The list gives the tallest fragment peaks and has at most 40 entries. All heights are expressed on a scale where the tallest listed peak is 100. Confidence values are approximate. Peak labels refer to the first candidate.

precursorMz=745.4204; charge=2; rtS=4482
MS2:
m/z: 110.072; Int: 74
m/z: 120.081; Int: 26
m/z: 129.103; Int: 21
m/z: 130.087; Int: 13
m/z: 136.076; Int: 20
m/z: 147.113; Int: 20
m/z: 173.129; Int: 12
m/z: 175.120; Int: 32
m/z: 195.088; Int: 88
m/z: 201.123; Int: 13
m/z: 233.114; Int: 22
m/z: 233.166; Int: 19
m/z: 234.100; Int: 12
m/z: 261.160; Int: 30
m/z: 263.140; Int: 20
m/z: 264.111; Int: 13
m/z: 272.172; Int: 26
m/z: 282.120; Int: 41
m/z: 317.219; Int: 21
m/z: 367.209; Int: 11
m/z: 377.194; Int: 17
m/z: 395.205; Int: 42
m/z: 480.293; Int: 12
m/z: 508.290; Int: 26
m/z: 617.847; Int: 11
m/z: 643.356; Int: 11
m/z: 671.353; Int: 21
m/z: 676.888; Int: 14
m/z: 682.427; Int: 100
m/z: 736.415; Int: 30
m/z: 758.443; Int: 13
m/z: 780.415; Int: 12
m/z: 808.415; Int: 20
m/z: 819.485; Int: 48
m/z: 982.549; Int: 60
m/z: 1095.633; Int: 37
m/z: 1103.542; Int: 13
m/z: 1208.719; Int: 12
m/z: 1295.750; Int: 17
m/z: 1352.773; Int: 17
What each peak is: 175.120 = y1 | 272.172 = y2 | 682.427 = y6 | 819.485 = y7 | 982.549 = y8 | 1095.633 = y9 | 1208.719 = y10 | 1295.750 = y11 | 1352.773 = y12 | 676.888 = y12 2+ | 195.088 = b2 | 282.120 = b3 | 395.205 = b4 | 508.290 = b5 | 671.353 = b6 | 808.415 = b7 | 264.111 = b3-H2O | 377.194 = b4-H2O | 367.209 = a4 | 480.293 = a5 | 643.356 = a6 | 780.415 = a7 | 736.415 = prec-H2O 2+ | 173.129 = int(SI-CO) | 201.123 = int(SI) | 110.072 = H immonium | 136.076 = Y immonium
Peptide call: HGSIIYHPSLLPR [70%]; else HGSIIYHPSILPR [25%]
Mass alone cannot separate the I and L versions.

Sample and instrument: The sample was obtained from Homo sapiens. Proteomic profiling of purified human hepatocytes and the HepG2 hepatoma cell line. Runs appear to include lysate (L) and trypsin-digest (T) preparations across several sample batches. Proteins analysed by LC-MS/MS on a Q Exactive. Digestion enzyme: trypsin. Fragmentation used: HCD.